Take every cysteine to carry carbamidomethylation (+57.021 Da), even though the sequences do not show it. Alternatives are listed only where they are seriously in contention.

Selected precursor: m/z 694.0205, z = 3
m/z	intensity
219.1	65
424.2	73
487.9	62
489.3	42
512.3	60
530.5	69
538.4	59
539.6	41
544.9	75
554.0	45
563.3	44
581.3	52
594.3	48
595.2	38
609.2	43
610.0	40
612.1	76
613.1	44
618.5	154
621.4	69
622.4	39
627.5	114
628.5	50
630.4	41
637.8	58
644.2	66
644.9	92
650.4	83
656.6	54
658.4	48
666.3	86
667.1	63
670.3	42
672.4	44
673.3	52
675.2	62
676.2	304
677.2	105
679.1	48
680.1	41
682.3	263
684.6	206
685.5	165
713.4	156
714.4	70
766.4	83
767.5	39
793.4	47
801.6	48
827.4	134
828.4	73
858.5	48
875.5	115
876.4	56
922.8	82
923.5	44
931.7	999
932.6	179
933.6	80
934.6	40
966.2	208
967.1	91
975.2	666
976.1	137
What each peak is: 219.1 [y2], 487.9 [y8 2+], 538.4 [y9 2+], 612.1 [y10 2+], 618.5 [b10-H2O 2+], 627.5 [b10 2+], 650.4 [b16 3+ or y16-H2O 3+], 684.6 [b11 2+ or y11-H2O 2+], 713.4 [y6], 714.4 [y6 isotope], 801.6 [b13 2+], 827.4 [y7], 828.4 [y7 isotope], 858.5 [b7], 931.7 [b15 2+], 966.2 [b16-H2O 2+], 975.2 [b16 2+]
Candidate sequences:
1. LTTEHLYFTFNPHFISL - near certain
PTMs: none
Molecular formula: C101H142N22O26
Matched intensity: 48%
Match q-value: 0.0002
Peptide ends: one end was not made by the enzyme
Stretches of unproven order: L1-Y7, P12-H13, F14-I15

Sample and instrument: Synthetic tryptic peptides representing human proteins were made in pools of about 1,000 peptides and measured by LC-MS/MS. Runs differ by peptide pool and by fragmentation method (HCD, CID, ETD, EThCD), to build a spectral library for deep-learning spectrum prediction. MS/MS on Orbitrap Fusion ETD, fragmentation by CID. Fragment m/z values are accurate only to about 0.5. The sample consists of synthetic peptides.